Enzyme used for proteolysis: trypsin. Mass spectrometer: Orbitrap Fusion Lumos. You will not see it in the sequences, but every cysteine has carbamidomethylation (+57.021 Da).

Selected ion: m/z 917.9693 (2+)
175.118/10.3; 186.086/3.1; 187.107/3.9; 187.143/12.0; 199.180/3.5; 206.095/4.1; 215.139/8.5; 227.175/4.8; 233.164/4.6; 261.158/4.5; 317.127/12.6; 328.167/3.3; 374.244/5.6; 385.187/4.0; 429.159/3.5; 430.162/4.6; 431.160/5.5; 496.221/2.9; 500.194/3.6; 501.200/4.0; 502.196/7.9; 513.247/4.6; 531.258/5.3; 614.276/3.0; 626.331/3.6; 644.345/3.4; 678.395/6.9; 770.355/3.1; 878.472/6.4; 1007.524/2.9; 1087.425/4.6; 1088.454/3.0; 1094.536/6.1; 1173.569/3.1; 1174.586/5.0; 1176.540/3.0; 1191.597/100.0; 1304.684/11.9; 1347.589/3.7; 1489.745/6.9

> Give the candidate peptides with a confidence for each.
TLMGQIPSEAELNYLR
Assignment confidence: 99%
Close rivals: none found

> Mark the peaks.
175.118 = y1+ | 186.086 = internal GQ | 187.143 = a2+ | 215.139 = b2+ | 317.127 = internal MGQ | 328.167 = b3-H2O+ | 385.187 = b4-H2O+ | 513.247 = b5-H2O+ | 531.258 = b5+ | 626.331 = b6-H2O+ | 644.345 = b6+ | 678.395 = y5+ | 878.472 = y7+ | 1007.524 = y8+ | 1094.536 = y9+ | 1173.569 = y10-H2O+ | 1174.586 = y10-NH3+ | 1191.597 = y10+ | 1304.684 = y11+ | 1489.745 = y13+

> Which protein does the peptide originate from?
Band 4.1-like protein 4A (EPB41L4A, Q9HCS5), residues 183 to 198.

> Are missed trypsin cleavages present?
None.

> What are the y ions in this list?
y1, y5, y7, y8, y9, y10, y11 and y13.

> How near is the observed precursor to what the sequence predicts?
Against the calculated m/z of 917.9720, the error is -3.0 ppm.